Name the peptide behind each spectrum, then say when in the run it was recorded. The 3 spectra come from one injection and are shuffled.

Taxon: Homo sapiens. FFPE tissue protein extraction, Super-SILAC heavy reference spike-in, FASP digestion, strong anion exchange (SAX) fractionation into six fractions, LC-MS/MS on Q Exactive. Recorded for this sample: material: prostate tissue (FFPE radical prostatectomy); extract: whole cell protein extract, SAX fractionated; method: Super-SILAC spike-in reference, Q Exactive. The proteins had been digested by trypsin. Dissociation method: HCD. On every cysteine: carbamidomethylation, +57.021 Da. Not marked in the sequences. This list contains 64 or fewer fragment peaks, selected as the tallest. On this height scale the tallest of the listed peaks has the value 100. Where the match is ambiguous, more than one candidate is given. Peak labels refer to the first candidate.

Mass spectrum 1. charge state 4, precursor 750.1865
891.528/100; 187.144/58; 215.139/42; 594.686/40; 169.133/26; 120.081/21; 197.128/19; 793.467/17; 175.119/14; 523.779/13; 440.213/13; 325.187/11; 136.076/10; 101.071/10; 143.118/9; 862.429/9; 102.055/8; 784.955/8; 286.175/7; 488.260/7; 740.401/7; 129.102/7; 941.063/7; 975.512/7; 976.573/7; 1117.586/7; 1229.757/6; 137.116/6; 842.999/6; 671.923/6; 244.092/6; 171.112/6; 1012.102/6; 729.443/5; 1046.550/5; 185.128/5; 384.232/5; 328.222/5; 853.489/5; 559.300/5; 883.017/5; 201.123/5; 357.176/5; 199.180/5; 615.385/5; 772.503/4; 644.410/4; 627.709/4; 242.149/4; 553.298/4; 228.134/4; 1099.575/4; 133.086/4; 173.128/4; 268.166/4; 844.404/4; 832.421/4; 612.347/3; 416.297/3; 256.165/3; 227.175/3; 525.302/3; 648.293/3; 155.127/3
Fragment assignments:
175.119	y1 +R
416.297	y3 +LK
644.410	y5 +EV
772.503	y6 +K
1229.757	y11
615.385	y11^2+
671.923	y12^2+ +L
729.443	y13^2+ +D
793.467	y14^2+ +Q
842.999	y15^2+ +V
891.528	y16^2+ +P
594.686	y16^3+
941.063	y17^2+ +V
627.709	y17^3+
976.573	y18^2+ +A
1012.102	y19^2+ +A
215.139	b2 +TI
328.222	b3 +I
862.429	b9
975.512	b10 +L
1046.550	b11 +A
1117.586	b12 +A
784.955	y14-NH3^2+
883.017	y16-NH3^2+
197.128	b2-H2O
1099.575	b12-H2O
187.144	a2
143.118	internal IG-CO
171.112	internal IG
173.128	internal TV-CO
185.128	internal AL
199.180	internal II-CO
201.123	internal TV
227.175	internal II
228.134	internal VQ
242.149	internal GAL
244.092	internal QD
256.165	internal ALA
268.166	internal AVP
325.187	internal PVQ
357.176	internal QDL
440.213	internal PVQD
553.298	internal PVQDL
101.071	immonium Q
102.055	immonium E
120.081	immonium F
Call: TIIGSFN[Deamidated]GALAAVPVQDLGSTVIKEVLKR
Chance of being right: 99%
Not ruled out: n/a
Eluted at 204.8 min

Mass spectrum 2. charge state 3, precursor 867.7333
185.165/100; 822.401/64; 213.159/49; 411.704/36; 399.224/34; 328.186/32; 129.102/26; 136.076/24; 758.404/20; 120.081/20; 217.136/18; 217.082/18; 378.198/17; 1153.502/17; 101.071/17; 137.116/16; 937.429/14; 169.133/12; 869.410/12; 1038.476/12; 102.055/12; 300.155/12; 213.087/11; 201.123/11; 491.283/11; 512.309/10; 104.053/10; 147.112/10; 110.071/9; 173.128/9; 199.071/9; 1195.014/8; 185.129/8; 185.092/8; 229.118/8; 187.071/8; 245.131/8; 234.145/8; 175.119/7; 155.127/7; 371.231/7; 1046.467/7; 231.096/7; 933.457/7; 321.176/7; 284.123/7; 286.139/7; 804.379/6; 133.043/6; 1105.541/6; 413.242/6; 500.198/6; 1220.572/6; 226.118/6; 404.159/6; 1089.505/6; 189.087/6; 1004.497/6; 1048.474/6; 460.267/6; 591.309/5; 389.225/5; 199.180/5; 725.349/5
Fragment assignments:
147.112	y1 +K
234.145	y2 +S
321.176	y3 +S
378.198	y4 +G
491.283	y5 +L
725.349	y7 +SM[Oxidation]
822.401	y8 +P
411.704	y8^2+
937.429	y9 +D
1038.476	y10 +T
1153.502	y11 +D
1195.014	y22^2+
213.159	b2 +LV
328.186	b3 +D
399.224	b4 +A
512.309	b5 +I
129.102	y1-H2O
758.404	y8-CH4SO
1089.505	y11-CH4SO
185.165	a2
371.231	a4
173.128	internal SL-CO
185.092	internal PS
185.129	internal AI
187.071	internal DA
189.087	internal DT-CO
199.071	internal DT-H2O
201.123	internal SL
213.087	internal DP
217.082	internal DT
229.118	internal LD
286.139	internal VDA
300.155	internal DAI
404.159	internal CDK
104.053	immonium M
133.043	immonium C(cam)
Call: LVDAICDKMSDSLDTDPSM[Oxidation]LGSSK
Chance of being right: 99%
Not ruled out: n/a
Eluted at 131.9 min

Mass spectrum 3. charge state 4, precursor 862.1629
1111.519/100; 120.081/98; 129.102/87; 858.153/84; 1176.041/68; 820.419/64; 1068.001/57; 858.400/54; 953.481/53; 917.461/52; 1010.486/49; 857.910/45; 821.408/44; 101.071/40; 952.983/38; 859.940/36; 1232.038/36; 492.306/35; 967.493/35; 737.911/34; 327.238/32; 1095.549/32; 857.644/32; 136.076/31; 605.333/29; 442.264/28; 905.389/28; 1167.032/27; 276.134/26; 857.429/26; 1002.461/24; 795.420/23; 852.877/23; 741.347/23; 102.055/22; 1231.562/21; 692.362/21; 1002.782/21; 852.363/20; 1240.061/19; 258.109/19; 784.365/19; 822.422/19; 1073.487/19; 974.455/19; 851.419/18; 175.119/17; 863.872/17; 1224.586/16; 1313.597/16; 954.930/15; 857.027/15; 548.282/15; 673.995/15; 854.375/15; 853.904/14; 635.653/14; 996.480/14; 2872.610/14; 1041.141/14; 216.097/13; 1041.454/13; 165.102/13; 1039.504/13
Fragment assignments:
175.119	y1 +R
492.306	y9^2+
737.911	y13^2+
795.420	y14^2+ +D
859.940	y15^2+ +E
917.461	y16^2+ +D
952.983	y17^2+ +A
635.653	y17^3+
1010.486	y18^2+ +D
673.995	y18^3+
1068.001	y19^2+ +D
1111.519	y20^2+ +S
741.347	y20^3+
1176.041	y21^2+ +E
784.365	y21^3+
1240.061	y22^2+ +Q
1313.597	y23^2+ +F
1073.487	y28^3+
327.238	b3 +KVV
442.264	b4 +D
605.333	b5 +Y
692.362	b6 +S
820.419	b7 +Q
967.493	b8 +F
1095.549	b9 +Q
548.282	b9^2+
1224.586	b10 +E
851.419	y15-NH3^2+
1167.032	y21-H2O^2+
1231.562	y22-NH3^2+
857.644	precursor-H2O^4+
857.910	precursor-NH3^4+
216.097	internal SQ
258.109	internal QE
276.134	internal QF
101.071	immonium Q
102.055	immonium E
120.081	immonium F
136.076	immonium Y
858.153	precursor-NH3^4+ iso1
858.400	precursor-NH3^4+ iso2
953.481	y17^2+ iso1
Call: KVVDYSQFQESDDADEDYGRDSGPPTKKIR
Chance of being right: 99%
Not ruled out: n/a
Eluted at 85.5 min